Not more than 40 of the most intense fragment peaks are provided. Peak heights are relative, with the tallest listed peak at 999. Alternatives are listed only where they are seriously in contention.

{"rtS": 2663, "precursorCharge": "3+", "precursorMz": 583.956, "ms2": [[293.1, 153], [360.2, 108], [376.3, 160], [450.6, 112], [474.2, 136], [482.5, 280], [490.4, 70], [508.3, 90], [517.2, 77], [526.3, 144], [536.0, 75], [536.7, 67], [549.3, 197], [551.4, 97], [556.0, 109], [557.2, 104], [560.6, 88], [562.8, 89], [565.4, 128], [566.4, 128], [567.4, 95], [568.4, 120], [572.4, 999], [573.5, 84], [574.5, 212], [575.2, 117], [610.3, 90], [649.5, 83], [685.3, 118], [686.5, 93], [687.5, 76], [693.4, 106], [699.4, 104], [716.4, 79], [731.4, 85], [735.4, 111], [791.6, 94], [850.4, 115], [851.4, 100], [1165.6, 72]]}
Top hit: [+229.1629]-GYVWN[+0.9840]GGSNPQANR, high, 98%
PTMs: a TMT 6/10/11-plex tag on the N-terminus and deamidation on N5
Formula: C73[13C]4H113N22[15N]O24
Calculated monoisotopic mass: 1748.8433 Da
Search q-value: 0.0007
Protein match: Serine/threonine-protein kinase RIO1 (RIOK1, Q9BRS2)
Location: 82-95
Species: Homo sapiens
Neutral mass: 1748.846 Da
Residues whose order the peaks leave open: G1-V3, G6-S8, P10-Q11, N13-R14
Identified fragments: 360.2 = y3, 293.1 = y5^2, 699.4 = y6, 450.6 = y9^2, 508.3 = y10^2, 549.3 = b3, 735.4 = b4, 850.4 = b5, 526.3 = b8^2, 1165.6 = b9, 731.4 = b12^2, 517.2 = b8-H2O^2, 574.5 = b9-H2O^2

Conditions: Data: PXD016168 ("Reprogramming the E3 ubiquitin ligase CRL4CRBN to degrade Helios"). Taxon: Homo sapiens. Conditions of this sample: run type: fraction series; strain: Jurkat; material: cells; health: T-cell acute lymphoblastic leukemia cell line; time: 4 hours; tmt channels: vehicle (DMSO) x3, ALV1 1 µM, ALV2 1 µM; fraction: 2. Digestion was done with trypsin. Recorded with CID fragmentation (instrument: Orbitrap Fusion Lumos). Fragment masses are of low resolution, good to about 0.5 m/z.